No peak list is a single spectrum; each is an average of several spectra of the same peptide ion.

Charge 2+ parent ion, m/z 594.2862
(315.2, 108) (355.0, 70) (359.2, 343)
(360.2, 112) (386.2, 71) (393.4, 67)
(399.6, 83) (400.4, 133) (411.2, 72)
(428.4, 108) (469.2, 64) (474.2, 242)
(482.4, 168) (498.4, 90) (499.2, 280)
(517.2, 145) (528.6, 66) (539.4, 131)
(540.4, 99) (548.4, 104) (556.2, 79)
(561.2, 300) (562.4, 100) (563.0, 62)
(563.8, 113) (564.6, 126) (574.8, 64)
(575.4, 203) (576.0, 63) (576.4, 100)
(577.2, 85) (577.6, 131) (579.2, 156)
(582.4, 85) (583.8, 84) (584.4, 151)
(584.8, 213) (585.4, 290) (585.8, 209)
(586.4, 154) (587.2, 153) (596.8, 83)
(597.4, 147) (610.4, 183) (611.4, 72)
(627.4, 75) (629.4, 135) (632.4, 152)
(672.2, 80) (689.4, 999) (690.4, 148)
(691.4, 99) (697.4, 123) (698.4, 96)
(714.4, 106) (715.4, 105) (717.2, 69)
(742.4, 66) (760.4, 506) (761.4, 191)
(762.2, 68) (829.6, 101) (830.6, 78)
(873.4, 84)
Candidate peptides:
1. AENIAGASDPSR	99%
Mods: none
Elemental formula: C47H78N16O20
What each peak is:
mz,ion
315.2,b(3)+
359.2,y(3)+
360.2,y(3)+ isotope
411.2,b(4)-NH3+
474.2,y(4)+
499.2,b(5)+
556.2,b(6)+
561.2,y(5)+
585.4,parent-H2O++
627.4,b(7)+
632.4,y(6)+
672.2,y(7)-NH3+
689.4,y(7)+
690.4,y(7)+ isotope
714.4,b(8)+
742.4,y(8)-H2O+
760.4,y(8)+
761.4,y(8)+ isotope
873.4,y(9)+

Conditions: Organism of origin: Danio rerio. The method of fragmentation was CID. MS2 resolution: low (0.5 m/z tolerance).